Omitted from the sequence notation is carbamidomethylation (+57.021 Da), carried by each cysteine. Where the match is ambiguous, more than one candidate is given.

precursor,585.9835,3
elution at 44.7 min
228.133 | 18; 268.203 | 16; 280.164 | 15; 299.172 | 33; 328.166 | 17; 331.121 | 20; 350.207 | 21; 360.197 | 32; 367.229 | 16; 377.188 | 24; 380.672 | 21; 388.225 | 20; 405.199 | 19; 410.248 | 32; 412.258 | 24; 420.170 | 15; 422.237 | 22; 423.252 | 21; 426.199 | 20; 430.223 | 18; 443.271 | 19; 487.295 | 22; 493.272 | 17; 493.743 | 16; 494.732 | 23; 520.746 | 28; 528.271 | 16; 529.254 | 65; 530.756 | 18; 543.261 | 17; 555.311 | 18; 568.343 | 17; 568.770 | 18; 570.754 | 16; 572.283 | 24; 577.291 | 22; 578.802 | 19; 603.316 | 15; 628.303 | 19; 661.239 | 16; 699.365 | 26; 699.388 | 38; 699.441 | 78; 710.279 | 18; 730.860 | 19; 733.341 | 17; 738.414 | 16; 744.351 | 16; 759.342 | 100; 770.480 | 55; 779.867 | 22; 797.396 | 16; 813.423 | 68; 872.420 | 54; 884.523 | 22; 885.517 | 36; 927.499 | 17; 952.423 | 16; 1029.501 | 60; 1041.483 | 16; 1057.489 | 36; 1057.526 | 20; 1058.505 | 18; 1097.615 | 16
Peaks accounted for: 699.44: y7, 770.48: y8 +A, 884.52: y9 +N, 543.26: b6, 759.34: b8 +TD, 872.42: b9 +L, 493.74: b10 2+ +N, 1057.49: b11 +A, 529.25: b11 2+, 568.34: y6-H2O, 520.75: b11-NH3 2+, 577.29: b12-NH3 2+, 1029.50: a11, 299.17: LNA internal, 412.26: LNAI internal
Candidate peptides:
1. GRGNTGTDLNAIPAASIK [0.90]
Modifications: none | Formula: C73H126N24O26 | Calculated mass: 1754.9275 Da | Explained intensity: 38% | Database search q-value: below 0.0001 | Species: Flavobacterium johnsoniae | Measured neutral mass: 1754.929 Da | Order not shown by the fragments: G1-G6, T7-D8, I12-K18

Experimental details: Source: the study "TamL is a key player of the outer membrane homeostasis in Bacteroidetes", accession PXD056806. This sample is of Flavobacterium johnsoniae origin. Experimental condition: medium: CYE medium. enzyme=trypsin. Spectrometer: timsTOF Pro.